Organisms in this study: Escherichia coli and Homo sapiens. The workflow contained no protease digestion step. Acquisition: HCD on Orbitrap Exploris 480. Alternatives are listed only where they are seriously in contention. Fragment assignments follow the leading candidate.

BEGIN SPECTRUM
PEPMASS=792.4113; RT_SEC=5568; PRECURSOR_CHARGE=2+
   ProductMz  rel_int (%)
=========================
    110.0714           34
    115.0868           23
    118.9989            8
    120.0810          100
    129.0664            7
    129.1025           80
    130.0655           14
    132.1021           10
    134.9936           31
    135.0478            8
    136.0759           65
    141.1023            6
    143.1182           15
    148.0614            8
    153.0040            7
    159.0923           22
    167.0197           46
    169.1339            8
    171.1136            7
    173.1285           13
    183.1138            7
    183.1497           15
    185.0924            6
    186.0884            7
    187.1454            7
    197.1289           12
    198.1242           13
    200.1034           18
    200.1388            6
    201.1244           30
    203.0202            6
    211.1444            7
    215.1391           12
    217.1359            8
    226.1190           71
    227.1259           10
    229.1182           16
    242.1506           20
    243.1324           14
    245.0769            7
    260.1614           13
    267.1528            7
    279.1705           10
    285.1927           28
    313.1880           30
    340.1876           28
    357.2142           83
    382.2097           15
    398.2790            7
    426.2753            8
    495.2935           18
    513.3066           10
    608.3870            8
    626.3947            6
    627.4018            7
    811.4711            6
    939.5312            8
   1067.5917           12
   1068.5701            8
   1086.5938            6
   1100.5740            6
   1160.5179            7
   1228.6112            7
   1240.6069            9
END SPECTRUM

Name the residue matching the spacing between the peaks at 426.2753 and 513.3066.
Spacing 87.0313 -> serine (S), residue mass 87.0320.

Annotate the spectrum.
y1 +L at 132.10 | y2 +Q at 260.16 | y3 +P at 357.21 | b3 +AAG at 200.10 | b4 +I at 313.19 | b5 +I at 426.28 | b6 +S at 513.31 | b7 +L at 626.39 | y2-H2O at 242.15 | y2-NH3 at 243.13 | y3-NH3 at 340.19 | b6-H2O at 495.29 | a2 at 115.09 | a4 at 285.19 | a5 at 398.28

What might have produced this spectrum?
AAGIISLLDEDEPQL [almost certain, 99%]

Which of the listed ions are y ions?
y1, y2 and y3.

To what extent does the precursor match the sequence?
Compared with the calculated m/z (792.4118), the error amounts to -0.6 ppm.

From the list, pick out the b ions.
b3, b4, b5, b6 and b7.